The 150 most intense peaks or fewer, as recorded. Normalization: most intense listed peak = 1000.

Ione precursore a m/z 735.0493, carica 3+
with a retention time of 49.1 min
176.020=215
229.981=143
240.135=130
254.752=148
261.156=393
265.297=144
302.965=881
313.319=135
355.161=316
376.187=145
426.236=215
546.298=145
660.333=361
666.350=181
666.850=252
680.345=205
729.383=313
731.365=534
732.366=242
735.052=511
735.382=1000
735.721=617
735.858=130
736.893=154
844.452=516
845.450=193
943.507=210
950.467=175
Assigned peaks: 261.16: y2 | 376.19: y3 | 546.30: y5 | 660.33: y6 | 731.37: y7 | 844.45: y8 | 943.51: y9 | 240.14: b2 | 355.16: b3 | 680.35: b12++ | 736.89: b13++ | 729.38: p-NH3+++ | 735.05: p+++ | 732.37: y7 M+1 | 735.38: p+++ M+1 | 735.72: p+++ M+2 | 845.45: y8 M+1
Peptide candidates:
1) (-17.03)-QKDVKDGKYSQVLANGLDNK, strong, 90%
Calculated monoisotopic mass: 2202.1281 Da
Mass error: -0.9 ppm
Share of listed intensity explained: 70%
Backbone bonds with an ion: 9 of 19
Taxon: Homo sapiens
Stretches of unproven order: Q1-K2, V4-Q11, G16-L17, N19-K20

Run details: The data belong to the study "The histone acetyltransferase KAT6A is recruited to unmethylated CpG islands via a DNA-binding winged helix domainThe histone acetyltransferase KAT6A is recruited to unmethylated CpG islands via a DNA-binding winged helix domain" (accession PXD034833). Material from Homo sapiens was analysed. Experimental condition: strain: HEK293; material: cells; extract: FLAG immunoprecipitation. The proteins were cleaved with trypsin. Fragmentation by HCD; spectra measured on Q Exactive HF.